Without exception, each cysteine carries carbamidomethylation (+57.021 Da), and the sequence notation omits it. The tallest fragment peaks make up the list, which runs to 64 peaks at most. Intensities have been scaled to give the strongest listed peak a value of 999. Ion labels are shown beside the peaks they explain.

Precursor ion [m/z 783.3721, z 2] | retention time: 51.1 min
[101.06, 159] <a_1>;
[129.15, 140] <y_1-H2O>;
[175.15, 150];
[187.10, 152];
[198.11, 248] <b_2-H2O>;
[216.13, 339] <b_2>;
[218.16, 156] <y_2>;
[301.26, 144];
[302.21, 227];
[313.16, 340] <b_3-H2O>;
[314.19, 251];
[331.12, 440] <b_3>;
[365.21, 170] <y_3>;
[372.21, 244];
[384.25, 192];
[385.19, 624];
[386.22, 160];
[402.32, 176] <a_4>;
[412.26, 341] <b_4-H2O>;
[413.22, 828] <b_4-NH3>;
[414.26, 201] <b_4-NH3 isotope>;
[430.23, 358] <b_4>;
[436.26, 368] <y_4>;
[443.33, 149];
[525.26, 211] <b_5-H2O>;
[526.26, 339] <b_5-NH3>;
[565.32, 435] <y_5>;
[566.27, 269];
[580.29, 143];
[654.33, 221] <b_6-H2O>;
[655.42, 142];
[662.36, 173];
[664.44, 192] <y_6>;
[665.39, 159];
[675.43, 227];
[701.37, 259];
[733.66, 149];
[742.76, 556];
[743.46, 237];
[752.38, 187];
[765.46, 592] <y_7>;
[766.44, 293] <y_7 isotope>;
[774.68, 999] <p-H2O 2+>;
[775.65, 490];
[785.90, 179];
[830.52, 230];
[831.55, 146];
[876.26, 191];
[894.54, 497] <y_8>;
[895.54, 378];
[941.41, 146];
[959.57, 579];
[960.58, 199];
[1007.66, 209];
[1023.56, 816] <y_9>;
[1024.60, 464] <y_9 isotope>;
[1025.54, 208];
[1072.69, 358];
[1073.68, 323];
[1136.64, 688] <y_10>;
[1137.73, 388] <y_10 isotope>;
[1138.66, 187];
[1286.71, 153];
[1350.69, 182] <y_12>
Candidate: QSDVLEETVEAM[+15.9949]AK (99%)
Chemical formula: C64H108N16O27S; Precursor error: +0.4 ppm; Protein match: PH domain-containing protein (TGME49_208340, S8GKP6); Residues: 941-954; Measured neutral mass: 1564.730 Da

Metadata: Source species: Toxoplasma gondii. Proteins were subjected to digestion with trypsin. MS instrument: Orbitrap Eclipse. Fragment m/z values are accurate only to about 0.5.